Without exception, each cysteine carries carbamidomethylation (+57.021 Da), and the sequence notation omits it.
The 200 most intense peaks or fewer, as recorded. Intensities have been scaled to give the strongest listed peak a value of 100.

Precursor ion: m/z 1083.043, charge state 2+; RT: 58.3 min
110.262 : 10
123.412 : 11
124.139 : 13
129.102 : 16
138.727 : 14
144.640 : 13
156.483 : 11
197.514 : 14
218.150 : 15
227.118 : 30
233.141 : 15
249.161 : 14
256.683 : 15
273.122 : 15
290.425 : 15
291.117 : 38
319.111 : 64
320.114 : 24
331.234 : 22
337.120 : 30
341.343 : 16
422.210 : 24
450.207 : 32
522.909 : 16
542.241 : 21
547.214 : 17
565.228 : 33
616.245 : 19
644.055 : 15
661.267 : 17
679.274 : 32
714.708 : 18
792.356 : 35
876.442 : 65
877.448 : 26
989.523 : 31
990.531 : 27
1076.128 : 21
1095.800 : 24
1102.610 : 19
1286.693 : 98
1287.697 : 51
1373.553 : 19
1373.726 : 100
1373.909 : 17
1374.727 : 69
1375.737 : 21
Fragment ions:
* 218.150 = y2
* 331.234 = y3
* 876.442 = y9
* 989.523 = y10
* 1102.610 = y11
* 1286.693 = y13
* 1373.726 = y14
* 337.120 = b2
* 450.207 = b3
* 565.228 = b4
* 679.274 = b5
* 792.356 = b6
* 129.102 = y1-H2O
* 273.122 = b2-CH4SO
* 319.111 = b2-H2O
* 661.267 = b5-H2O
* 422.210 = a3
* 320.114 = b2-H2O+i
* 877.448 = y9+i
* 990.531 = y10+i
* 1287.697 = y13+i
* 1374.727 = y14+i
* 1375.737 = y14+2i
What it could be:
  (ac)-M(ox)FLDNISPSLIGSQGTDIAK, 0.85
  something unlisted, 0.15
Calculated mass: 2164.0722 Da | Share of listed intensity explained: 68% | Backbone bonds with an ion: 11 of 19 | Residues whose order the peaks leave open: M1-F2, P8-S9, G12-D17, A19-K20

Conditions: This sample is of Prevotella intermedia ATCC 25611 = DSM 20706 origin. Conditions of this sample: strain: ATCC 25611. The peptides come from proteins digested with trypsin. The peptides were measured on Orbitrap Fusion Lumos.